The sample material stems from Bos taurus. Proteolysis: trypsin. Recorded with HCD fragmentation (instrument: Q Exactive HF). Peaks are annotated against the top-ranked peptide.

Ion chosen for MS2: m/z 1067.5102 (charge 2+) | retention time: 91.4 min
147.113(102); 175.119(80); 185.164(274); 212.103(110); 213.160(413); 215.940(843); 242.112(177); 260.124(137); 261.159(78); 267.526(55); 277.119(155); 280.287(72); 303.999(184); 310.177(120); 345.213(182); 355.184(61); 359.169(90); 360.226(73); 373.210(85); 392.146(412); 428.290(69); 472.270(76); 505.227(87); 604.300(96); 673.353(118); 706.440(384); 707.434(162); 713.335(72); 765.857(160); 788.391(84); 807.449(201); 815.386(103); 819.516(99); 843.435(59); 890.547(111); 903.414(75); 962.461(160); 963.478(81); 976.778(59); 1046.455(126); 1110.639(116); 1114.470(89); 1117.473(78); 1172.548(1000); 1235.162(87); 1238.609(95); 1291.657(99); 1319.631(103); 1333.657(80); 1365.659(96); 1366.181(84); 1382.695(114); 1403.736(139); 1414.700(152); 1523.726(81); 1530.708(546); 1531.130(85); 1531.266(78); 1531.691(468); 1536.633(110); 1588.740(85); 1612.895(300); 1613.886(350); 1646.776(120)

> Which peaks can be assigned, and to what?
1172.548 -> y10, 1530.708 -> y13, 213.160 -> b2, 392.146 -> int(FED), 185.164 -> a2, 962.461 -> b8, 765.857 -> y13++, 310.177 -> y2, 673.353 -> y5, 1319.631 -> y11, 815.386 -> b7, 147.113 -> y1, 604.300 -> b5, 359.169 -> int(PNF), 505.227 -> int(LFED), 788.391 -> y6, 903.414 -> y7, 360.226 -> b3

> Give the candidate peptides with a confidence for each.
VLFEDPNFPATDDSLYYK, 99%

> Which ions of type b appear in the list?
b2, b3, b5, b7 and b8.

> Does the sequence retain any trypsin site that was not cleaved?
No, none.